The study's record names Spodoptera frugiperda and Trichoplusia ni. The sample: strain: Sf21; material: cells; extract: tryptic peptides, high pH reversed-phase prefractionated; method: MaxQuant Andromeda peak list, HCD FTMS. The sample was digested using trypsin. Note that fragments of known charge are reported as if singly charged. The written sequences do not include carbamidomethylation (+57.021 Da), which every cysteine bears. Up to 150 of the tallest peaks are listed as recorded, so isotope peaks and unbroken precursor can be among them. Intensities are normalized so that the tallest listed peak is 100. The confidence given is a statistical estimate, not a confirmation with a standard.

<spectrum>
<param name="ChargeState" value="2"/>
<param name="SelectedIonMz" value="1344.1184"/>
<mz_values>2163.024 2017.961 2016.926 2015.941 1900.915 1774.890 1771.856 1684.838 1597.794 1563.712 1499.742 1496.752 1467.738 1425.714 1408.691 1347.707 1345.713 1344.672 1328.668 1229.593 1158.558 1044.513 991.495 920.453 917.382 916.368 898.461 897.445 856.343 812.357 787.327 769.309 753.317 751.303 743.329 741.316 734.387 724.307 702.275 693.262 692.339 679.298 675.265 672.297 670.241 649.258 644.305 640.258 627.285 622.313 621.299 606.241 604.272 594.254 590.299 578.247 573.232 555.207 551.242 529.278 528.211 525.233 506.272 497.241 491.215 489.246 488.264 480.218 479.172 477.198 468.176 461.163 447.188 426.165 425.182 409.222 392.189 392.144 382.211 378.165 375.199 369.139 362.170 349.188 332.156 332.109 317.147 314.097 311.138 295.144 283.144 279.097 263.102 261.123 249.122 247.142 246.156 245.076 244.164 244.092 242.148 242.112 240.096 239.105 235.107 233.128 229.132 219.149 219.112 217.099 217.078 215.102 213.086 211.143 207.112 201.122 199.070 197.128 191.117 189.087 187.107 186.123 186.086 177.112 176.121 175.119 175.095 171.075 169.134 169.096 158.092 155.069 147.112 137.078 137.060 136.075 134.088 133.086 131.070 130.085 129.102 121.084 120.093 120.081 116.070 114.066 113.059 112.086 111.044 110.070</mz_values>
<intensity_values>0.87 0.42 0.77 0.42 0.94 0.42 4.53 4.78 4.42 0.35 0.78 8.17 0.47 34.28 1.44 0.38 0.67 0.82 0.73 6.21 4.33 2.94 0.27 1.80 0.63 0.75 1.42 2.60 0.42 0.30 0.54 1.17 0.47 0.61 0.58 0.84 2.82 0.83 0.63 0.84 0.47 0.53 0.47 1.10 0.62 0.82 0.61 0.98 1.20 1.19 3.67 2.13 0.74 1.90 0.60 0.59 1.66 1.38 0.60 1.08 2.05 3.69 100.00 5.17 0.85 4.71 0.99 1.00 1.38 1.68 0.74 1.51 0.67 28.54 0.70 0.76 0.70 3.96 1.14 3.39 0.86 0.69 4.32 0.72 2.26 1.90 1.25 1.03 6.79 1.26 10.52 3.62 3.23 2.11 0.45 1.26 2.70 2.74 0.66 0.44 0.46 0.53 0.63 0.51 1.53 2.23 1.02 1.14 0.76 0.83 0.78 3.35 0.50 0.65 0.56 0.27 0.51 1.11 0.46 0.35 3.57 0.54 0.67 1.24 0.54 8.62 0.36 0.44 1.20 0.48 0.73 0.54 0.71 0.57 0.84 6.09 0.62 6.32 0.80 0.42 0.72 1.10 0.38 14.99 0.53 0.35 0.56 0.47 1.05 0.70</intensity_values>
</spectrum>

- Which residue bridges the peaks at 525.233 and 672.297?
  The gap amounts to 147.064; the matching residue is phenylalanine (F) at residue mass 147.068.

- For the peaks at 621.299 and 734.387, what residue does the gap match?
  The distance between the peaks is 113.088, which fits the residue mass of leucine or isoleucine (L/I), 113.084.

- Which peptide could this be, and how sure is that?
  FYDVFDESSTAPVANFYLDPYAR, probability 99%

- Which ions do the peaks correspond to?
  112.086 Imm-R-NH3, 120.081 Imm-F, 121.084 Imm-F+i, 136.075 Imm-Y, 137.078 Imm-Y+i, 158.092 y1-NH3, 169.096 int. AP, 169.134 int. PV-CO, 171.075 int. ST-H2O, 175.119 y1, 176.121 y1+i, 186.086 int. AN, 187.107 int. DV-CO, 189.087 int. ST, 197.128 int. PV, 207.112 int. YA-CO, 213.086 int. DP, 215.102 int. DV, 219.149 int. VF-CO, 229.132 y2-NH3, 233.128 int. PY-CO, 235.107 int. YA, 245.076 int. DE, 246.156 y2, 247.142 int. VF, 261.123 int. PY, 263.102 int. FD, 279.097 int. YD, 283.144 a2, 311.138 b2, 314.097 int. DES-H2O, 332.109 int. DES, 362.170 int. DVF, 378.165 int. YDV, 392.144 int. FDE, 392.189 y3-NH3, 409.222 y3, 425.182 int. NFY, 426.165 b3, 447.188 int. DPYA, 477.198 int. DVFD, 488.264 y4-H2O, 489.246 y4-NH3, 491.215 int. VFDE, 497.241 a4, 506.272 y4, 525.233 b4, 529.278 int. PVANF, 604.272 y5-NH3, 621.299 y5, 644.305 a5, 672.297 b5, 692.339 int. PVANFY, 734.387 y6, 787.327 b6, 897.445 y7, 916.368 b7, 1044.513 y8, 1158.558 y9, 1229.593 y10, 1328.668 y11, 1408.691 y12-NH3, 1425.714 y12, 1496.752 y13, 1597.794 y14, 1684.838 y15, 1771.856 y16, 1900.915 y17, 2015.941 y18